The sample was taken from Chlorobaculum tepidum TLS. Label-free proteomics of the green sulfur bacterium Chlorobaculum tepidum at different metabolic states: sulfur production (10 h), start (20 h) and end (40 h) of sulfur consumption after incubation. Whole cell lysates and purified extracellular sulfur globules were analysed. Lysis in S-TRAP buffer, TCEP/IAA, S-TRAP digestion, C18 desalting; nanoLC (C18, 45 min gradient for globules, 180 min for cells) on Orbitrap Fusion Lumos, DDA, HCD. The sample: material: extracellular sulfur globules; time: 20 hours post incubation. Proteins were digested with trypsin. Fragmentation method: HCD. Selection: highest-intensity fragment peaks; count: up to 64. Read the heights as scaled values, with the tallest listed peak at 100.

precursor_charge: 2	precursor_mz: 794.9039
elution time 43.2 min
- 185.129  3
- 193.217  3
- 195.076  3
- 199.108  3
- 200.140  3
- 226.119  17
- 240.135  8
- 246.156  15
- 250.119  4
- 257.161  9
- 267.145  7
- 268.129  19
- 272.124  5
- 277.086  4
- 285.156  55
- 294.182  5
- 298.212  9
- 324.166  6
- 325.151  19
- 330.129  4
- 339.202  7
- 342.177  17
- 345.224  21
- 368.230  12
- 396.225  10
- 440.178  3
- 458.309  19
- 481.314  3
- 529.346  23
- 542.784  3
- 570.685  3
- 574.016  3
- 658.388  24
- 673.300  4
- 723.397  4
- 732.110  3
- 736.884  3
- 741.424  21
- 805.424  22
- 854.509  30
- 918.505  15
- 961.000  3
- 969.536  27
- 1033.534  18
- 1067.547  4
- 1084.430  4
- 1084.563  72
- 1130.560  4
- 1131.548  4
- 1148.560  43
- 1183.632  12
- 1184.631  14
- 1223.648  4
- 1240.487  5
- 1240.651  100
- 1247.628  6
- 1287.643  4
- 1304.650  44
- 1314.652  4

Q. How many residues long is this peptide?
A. Length: 15 residues.

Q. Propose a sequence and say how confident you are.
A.
1. NGIGVDDLM(ox)EAIVAR (0.99)

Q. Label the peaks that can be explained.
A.
| m/z | ion |
|---|---|
| 1240.65 | y(12)-CH4SO |
| 1084.56 | y(10)-CH4SO |
| 285.16 | b(3) |
| 1304.65 | y(12) |
| 1148.56 | y(10) |
| 854.51 | y(8)-CH4SO |
| 969.54 | y(9)-CH4SO |
| 658.39 | y(6) |
| 529.35 | y(5) |
| 805.42 | y(7) |
| 345.22 | y(3) |
| 741.42 | y(7)-CH4SO |
| 458.31 | y(4) |
| 325.15 | b(4)-NH3 |
| 268.13 | b(3)-NH3 |
| 1033.53 | y(9) |
| 342.18 | b(4) |
| 246.16 | y(2) |
| 918.51 | y(8) |
| 1184.63 | y(11)-CH4SO 13C |
| 1183.63 | y(11)-CH4SO |
| 257.16 | a(3) |
| 267.15 | b(3)-H2O |
| 1247.63 | y(11) |
| 324.17 | b(4)-H2O |
| 272.12 | internal GVD |
| 1130.56 | y(10)-H2O |
| 330.13 | internal VDD |
| 277.09 | internal M(ox)E |
| 185.13 | internal AI |